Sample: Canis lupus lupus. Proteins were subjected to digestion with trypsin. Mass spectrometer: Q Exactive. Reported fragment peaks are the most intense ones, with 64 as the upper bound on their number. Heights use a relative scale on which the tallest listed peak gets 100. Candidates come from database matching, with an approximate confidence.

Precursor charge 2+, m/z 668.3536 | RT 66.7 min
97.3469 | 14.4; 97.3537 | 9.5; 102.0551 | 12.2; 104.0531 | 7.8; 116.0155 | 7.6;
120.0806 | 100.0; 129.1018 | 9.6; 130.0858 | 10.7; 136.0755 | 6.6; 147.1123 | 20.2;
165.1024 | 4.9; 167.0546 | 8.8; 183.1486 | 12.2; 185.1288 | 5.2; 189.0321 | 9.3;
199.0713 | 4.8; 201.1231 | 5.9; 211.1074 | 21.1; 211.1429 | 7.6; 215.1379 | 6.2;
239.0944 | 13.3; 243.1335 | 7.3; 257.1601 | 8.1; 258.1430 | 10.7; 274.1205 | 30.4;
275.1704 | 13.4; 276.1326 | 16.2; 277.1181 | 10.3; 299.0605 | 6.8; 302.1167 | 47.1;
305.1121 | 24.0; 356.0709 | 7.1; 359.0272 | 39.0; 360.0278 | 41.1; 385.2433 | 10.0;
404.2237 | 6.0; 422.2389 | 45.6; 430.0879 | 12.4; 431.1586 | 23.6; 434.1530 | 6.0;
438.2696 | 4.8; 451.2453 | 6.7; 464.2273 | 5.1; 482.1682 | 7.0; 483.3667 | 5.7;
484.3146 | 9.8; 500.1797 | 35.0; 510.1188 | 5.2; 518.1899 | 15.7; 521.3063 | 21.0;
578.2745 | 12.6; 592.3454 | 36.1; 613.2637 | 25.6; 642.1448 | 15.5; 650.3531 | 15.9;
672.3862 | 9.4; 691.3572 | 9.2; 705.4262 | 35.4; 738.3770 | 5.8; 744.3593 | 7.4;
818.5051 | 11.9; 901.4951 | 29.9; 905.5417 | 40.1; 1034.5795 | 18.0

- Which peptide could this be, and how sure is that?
  [+27.9949]-C[+57.0215]IESLIAVFQK (very likely)

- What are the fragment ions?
  102.0551 (Imm-E), 120.0806 (Imm-F), 129.1018 (y1-H2O), 130.0858 (y1-NH3), 147.1123 (y1), 185.1288 (int IA), 189.0321 (b1), 201.1231 (int SL), 215.1379 (int IE-CO), 243.1335 (int IE), 257.1601 (y2-H2O), 258.1430 (y2-NH3), 274.1205 (a2), 275.1704 (y2), 276.1326 (int FQ), 302.1167 (b2), 385.2433 (int SLIA), 422.2389 (y3), 431.1586 (b3), 500.1797 (b4-H2O), 518.1899 (b4), 521.3063 (y4), 592.3454 (y5), 613.2637 (b5-H2O), 705.4262 (y6), 744.3593 (b6), 818.5051 (y7), 905.5417 (y8), 1034.5795 (y9)

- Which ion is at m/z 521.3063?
  m/z 521.3063 is y4: the last 4 residues (VFQK), charge 1+.